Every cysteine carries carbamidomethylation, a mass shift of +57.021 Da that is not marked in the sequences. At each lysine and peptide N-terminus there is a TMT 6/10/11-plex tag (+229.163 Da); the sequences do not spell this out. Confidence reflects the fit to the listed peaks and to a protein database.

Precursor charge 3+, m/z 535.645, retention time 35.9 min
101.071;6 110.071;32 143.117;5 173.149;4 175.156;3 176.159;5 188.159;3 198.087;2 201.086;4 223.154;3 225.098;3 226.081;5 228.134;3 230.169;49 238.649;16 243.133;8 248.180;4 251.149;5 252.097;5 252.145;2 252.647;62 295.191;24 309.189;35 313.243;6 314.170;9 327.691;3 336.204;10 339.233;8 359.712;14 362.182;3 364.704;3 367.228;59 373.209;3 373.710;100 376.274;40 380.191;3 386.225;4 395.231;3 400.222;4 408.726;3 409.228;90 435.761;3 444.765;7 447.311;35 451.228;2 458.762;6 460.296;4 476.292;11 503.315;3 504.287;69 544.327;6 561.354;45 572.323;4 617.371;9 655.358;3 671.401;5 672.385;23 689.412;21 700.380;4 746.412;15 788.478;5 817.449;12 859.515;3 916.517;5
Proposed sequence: HHLEAVQNAK
Probability: 0.99
Runners-up: none in contention
Formula: C65[13C]8H119N19[15N]2O19
Theoretical neutral mass: 1603.9200 Da
Cleavages seen: 9 of 9
Protein match: Bridging integrator 2 (Bin2, D3Z6Q9)
Location: 154-163
Species: Mus musculus
Interpreted peaks:
376.274: y1
447.311: y2
561.354: y3
689.412: y4
788.478: y5
859.515: y6
367.228: b1
504.287: b2
252.647: b2(2+)
617.371: b3
309.189: b3(2+)
746.412: b4
373.710: b4(2+)
817.449: b5
409.228: b5(2+)
916.517: b6
458.762: b6(2+)
544.327: y3-NH3
671.401: y4-H2O
672.385: y4-NH3
364.704: b4-H2O(2+)
400.222: b5-H2O(2+)
339.233: a1
476.292: a2
201.086: internal-EA
223.154: internal-HL-CO
228.134: internal-VQ
243.133: internal-LE
251.149: internal-HL
314.170: internal-LEA
362.182: internal-HLE-H2O
380.191: internal-HLE
451.228: internal-HLEA
101.071: Q immonium
110.071: H immonium
230.169: cleaved tag

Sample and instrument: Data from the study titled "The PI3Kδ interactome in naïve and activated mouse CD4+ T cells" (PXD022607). Sample source (organism): Mus musculus. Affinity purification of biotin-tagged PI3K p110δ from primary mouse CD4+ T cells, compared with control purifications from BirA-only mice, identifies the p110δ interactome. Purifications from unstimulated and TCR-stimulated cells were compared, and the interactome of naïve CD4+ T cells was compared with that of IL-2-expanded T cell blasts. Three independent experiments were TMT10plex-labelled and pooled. The sample: material: CD4+ T cell blasts; extract: streptavidin affinity purification; mixed: p110δ-AviTag vs control pull-down, unstimulated vs TCR-stimulated. The protease here was trypsin. The fragmentation method was HCD, and the measurements were made on Q Exactive Plus.